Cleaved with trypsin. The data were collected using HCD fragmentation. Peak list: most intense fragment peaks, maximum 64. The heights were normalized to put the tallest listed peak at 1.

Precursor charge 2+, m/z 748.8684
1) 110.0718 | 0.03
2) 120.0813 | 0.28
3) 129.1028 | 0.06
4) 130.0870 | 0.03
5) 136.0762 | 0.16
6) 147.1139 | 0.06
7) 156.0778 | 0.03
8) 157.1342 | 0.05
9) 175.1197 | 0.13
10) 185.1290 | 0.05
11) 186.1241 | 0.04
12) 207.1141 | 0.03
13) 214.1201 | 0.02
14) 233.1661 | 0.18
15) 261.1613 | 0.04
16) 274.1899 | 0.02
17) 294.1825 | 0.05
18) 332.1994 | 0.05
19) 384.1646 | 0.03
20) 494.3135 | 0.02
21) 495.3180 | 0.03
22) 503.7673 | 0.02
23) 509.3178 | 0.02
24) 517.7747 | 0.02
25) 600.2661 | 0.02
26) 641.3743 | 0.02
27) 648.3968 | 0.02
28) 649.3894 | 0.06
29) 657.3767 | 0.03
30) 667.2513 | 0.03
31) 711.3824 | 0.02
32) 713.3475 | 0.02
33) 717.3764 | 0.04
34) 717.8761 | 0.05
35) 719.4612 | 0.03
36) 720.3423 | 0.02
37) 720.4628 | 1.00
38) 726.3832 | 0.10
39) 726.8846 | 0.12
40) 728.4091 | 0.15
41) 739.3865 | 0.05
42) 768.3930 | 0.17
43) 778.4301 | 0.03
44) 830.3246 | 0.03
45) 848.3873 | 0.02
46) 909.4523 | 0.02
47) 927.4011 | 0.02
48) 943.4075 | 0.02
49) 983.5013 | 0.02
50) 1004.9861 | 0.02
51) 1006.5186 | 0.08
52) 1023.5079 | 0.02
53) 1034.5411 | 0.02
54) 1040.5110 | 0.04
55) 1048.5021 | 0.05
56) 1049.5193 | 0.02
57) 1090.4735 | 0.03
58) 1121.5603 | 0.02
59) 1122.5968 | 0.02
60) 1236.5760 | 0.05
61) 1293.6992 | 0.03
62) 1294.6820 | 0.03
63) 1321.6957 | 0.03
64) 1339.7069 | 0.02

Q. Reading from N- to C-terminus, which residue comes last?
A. That is lysine (K).

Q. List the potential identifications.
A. FIDDPMHAYIFK
P(correct): 99%

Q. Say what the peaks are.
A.
110.0718 Imm-H
120.0813 Imm-F
129.1028 y1-H2O
130.0870 y1-NH3
136.0762 Imm-Y
147.1139 y1
233.1661 a2
261.1613 b2
294.1825 y2
503.7673 y8++
600.2661 int PMHAY
641.3743 y5
713.3475 int PMHAYI
778.4301 y6
927.4011 b8
1006.5186 y8
1090.4735 b9
1121.5603 y9
1236.5760 y10

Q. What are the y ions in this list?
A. y1, y2, y5, y6, y8, y9 and y10.

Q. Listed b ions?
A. b2, b8 and b9.